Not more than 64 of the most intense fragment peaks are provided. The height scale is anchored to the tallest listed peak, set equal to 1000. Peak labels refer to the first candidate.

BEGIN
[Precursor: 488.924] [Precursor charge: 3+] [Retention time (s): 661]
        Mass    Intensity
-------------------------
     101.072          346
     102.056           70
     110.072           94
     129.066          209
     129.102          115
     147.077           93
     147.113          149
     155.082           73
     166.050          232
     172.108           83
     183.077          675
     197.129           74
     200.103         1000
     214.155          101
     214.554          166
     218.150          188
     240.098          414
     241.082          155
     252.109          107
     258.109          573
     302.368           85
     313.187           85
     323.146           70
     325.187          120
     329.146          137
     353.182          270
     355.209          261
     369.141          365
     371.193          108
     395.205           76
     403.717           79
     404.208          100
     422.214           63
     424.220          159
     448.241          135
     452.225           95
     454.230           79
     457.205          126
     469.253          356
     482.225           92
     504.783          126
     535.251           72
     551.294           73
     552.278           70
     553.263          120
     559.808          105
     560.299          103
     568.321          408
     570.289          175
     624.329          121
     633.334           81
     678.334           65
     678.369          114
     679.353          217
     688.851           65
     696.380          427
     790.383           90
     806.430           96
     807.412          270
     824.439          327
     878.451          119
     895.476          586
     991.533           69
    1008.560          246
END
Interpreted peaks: 147.113: y1, 218.150: y2, 355.209: y3, 469.253: y4, 568.321: y5, 696.380: y6, 824.439: y7, 895.476: y8, 448.241: y8++, 1008.560: y9, 504.783: y9++, 633.334: y11++, 200.103: b2, 329.146: b3, 457.205: b4, 570.289: b5, 129.102: y1-H2O, 452.225: y4-NH3, 551.294: y5-NH3, 679.353: y6-NH3, 807.412: y7-NH3, 404.208: y7-NH3++, 878.451: y8-NH3, 991.533: y9-NH3, 560.299: y10-NH3++, 624.329: y11-H2O++, 688.851: y12-NH3++, 183.077: b2-NH3, 552.278: b5-H2O, 553.263: b5-NH3, 172.108: a2, 240.098: int(QE-H2O), 252.109: int(NH), 258.109: int(QE), 313.187: int(QIA), 323.146: int(NHA), 353.182: int(EQI-H2O), 371.193: int(EQI), 422.214: int(VNHA), 101.072: imm(Q), 102.056: imm(E), 110.072: imm(H)
Putative peptide: AQEQIAQQVNHAK (confident, 99%)
Modifications: none | Bonds covered: 11 of 12 | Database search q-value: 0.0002 | Source protein: ATP synthase subunit b (atpF, Q5ZR97) | Position in protein: 105-117 | Species: Legionella pneumophila | Peptide ends: one end was not made by the enzyme | Residues whose order the peaks leave open: A1-Q2

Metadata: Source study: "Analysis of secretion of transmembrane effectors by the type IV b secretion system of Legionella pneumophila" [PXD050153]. The sample under study is from Legionella pneumophila. Proteins were digested with trypsin. Fragmentation by HCD; spectra measured on Q Exactive.